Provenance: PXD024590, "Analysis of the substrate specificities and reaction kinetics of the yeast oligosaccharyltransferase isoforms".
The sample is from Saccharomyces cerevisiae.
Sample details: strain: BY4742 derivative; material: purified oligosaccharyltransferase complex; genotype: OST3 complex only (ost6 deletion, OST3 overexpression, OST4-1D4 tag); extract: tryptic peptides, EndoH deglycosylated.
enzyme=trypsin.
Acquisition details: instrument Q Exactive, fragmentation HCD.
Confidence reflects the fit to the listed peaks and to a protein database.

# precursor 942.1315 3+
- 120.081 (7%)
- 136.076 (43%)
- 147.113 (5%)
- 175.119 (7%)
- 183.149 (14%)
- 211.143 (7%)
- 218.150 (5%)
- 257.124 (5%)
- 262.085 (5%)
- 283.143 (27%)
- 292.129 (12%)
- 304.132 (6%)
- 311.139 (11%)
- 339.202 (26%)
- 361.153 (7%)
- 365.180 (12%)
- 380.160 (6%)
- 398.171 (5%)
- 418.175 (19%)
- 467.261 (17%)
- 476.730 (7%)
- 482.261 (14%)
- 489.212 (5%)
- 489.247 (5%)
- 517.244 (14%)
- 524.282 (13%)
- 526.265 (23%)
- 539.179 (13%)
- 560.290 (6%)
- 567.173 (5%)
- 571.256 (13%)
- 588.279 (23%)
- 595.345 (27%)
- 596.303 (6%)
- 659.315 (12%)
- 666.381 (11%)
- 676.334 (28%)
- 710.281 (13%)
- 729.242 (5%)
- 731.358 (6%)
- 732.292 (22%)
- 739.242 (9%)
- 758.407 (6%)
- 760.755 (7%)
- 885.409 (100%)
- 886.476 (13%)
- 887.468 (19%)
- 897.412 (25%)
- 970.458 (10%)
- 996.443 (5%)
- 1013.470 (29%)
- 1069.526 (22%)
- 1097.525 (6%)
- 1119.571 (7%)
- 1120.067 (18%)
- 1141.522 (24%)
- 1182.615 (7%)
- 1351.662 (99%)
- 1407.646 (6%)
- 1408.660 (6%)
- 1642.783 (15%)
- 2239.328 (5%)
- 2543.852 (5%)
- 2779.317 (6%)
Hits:
#1 VNM(+15.99)GVAPPSTVIYQPIQQPESAYYR, probability 90%
Modified residues: oxidation on M3
Molecular formula: C127H194N32O39S
Mass error: -6.2 ppm
Bond coverage: 13 of 24
From protein: [PSI+] induction protein 2 (PIN2, Q12057)
Residues: 103-127
Order not fixed by the main ion series: V1-M3, P7-T10, Y13-Q14, P15-I16, P19-E20, S21-Y24
Identified fragments: 885.409 is y7 | 1351.662 is y11 | 136.076 is imm(Y) | 1013.470 is y8 | 676.334 is y11 2+ | 595.345 is internal-PPSTVI | 339.202 is internal-QPI | 1141.522 is y9 | 588.279 is b6 | 1069.526 is b11 | 418.175 is b4 | 467.261 is internal-QPIQ | 1642.783 is y13 | 517.244 is b5 | 482.261 is internal-PPSTV | 183.149 is internal-PI-CO | 524.282 is b6-CH4SO | 659.315 is y5 | 292.129 is internal-YQ | 970.458 is b10 | 361.153 is b3 | 211.143 is internal-PI | 175.119 is y1 | 1182.615 is b12 | 731.358 is y12-H2O 2+ | 304.132 is internal-M(+15.99)GV | 257.124 is internal-QQ | 489.247 is a5 | 398.171 is internal-AYY | 996.443 is y8-NH3 | 262.085 is internal-NM(+15.99)